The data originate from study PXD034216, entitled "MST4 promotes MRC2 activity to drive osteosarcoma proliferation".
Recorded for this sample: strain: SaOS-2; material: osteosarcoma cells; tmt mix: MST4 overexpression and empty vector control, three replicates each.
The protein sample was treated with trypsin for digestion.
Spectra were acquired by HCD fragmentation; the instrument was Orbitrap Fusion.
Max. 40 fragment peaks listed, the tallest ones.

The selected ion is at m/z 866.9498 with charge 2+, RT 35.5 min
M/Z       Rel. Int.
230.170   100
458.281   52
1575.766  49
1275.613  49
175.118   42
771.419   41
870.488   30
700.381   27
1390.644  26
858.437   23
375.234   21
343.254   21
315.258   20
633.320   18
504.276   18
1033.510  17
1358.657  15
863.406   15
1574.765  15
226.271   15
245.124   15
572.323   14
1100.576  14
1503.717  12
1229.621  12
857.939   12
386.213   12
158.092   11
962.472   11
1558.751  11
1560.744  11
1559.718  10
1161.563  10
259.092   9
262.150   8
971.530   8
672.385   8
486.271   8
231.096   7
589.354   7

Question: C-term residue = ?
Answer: R (arginine).

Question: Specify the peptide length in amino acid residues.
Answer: Residues: 13.

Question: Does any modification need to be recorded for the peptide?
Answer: Affirmative: a TMT 6/10/11-plex tag on the N-terminus.

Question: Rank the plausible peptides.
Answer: (tmt)-LDNQAVTEEELSR (0.99)

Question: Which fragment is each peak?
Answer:
y1-NH3: 158.09
y1: 175.12
intact tag: 230.17
internal TE: 231.10
y2-NH3: 245.12
internal EE: 259.09
y2: 262.15
a1: 315.26
b1: 343.25
y3: 375.23
b2: 458.28
y4-H2O: 486.27
y4: 504.28
b3: 572.32
y5: 633.32
a4: 672.39
b4: 700.38
b5: 771.42
precursor-H2O^2: 857.94
precursor-NH3^2: 858.44
y7: 863.41
b6: 870.49
y8: 962.47
b7: 971.53
y9: 1033.51
b8: 1100.58
y10: 1161.56
b9: 1229.62
y11: 1275.61
b10: 1358.66
y12: 1390.64